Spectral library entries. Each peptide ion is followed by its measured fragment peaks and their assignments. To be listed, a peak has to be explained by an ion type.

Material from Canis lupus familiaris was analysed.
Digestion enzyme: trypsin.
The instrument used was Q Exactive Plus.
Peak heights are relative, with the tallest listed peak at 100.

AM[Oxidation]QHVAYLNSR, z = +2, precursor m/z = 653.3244
101.071 (19%) immonium Q
110.072 (40%) immonium H
112.087 (7%) immonium R-NH3
136.076 (14%) immonium Y
155.081 (11%) b2-CH4SO+
175.119 (18%) y1+
202.082 (5%) int(NS)
209.140 (13%) int(HV-CO)
219.080 (17%) b2+
237.136 (10%) int(HV)
276.102 (5%) int(M[Oxidation]Q)
283.142 (8%) b3-CH4SO+
334.177 (4%) int(VAY)
347.140 (6%) b3+
359.169 (6%) y3-NH3+
376.190 (9%) y3+
420.199 (9%) b4-CH4SO+
456.201 (10%) a4+
480.256 (23%) y8++
484.197 (11%) b4+
489.276 (15%) y4+
519.267 (12%) b5-CH4SO+
535.282 (18%) y9-H2O++
535.777 (14%) y9-NH3++
555.275 (7%) a5+
583.268 (6%) b5+
617.807 (4%) y10++
621.325 (16%) precursor-CH4SO++
723.379 (100%) y6+
822.447 (67%) y7+
959.510 (35%) y8+
1087.566 (19%) y9+
Confidence: almost certain, 99%

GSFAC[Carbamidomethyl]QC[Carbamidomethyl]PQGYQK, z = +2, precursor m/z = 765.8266
120.081 (100%) immonium F
133.043 (16%) immonium C(cam)
136.076 (9%) immonium Y
145.061 (3%) b2+
147.113 (14%) y1+
191.118 (5%) int(FA-CO)
204.081 (3%) int(AC[Carbamidomethyl]-CO)
219.113 (4%) int(FA)
221.092 (3%) int(GY)
226.119 (10%) int(PQ)
232.075 (8%) int(AC[Carbamidomethyl])
258.144 (18%) y2-NH3+
274.119 (48%) b3-H2O+
275.172 (9%) y2+
283.139 (5%) int(PQG)
289.097 (16%) int(C[Carbamidomethyl]Q)
292.129 (23%) b3+
335.170 (5%) a4+
349.149 (4%) int(QGY)
360.134 (4%) int(AC[Carbamidomethyl]Q)
363.165 (14%) b4+
379.144 (4%) int(FAC[Carbamidomethyl])
386.150 (4%) int(QC[Carbamidomethyl]P)
438.235 (8%) y3+
443.171 (3%) int(C[Carbamidomethyl]PQG)
446.201 (7%) int(PQGY)
449.126 (9%) int(C[Carbamidomethyl]QC[Carbamidomethyl])
495.257 (21%) y4+
574.262 (6%) int(PQGYQ)
623.321 (3%) y5+
720.368 (65%) y6+
880.401 (27%) y7+
991.436 (14%) y8-NH3+
1008.452 (7%) y8+
1168.485 (17%) y9+
1239.518 (11%) y10+
Confidence: almost certain, 99%

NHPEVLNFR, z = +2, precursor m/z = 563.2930
86.097 (45%) immonium L/I
87.056 (5%) a1+
102.055 (10%) immonium E
110.072 (56%) immonium H
112.087 (6%) immonium R-NH3
120.081 (18%) immonium F
175.119 (23%) y1+
199.108 (6%) int(PE-CO)
224.114 (19%) a2+
227.102 (12%) int(PE)
235.083 (92%) b2-NH3+
235.120 (4%) int(HP)
252.109 (79%) b2+
305.162 (3%) y2-NH3+
326.170 (12%) int(PEV)
436.231 (4%) y3+
437.744 (8%) y7++
497.266 (8%) y8-H2O++
506.273 (3%) y8++
549.314 (6%) y4+
554.783 (4%) precursor-NH3++
648.383 (16%) y5+
777.422 (11%) y6+
874.478 (100%) y7+
Confidence: almost certain, 99%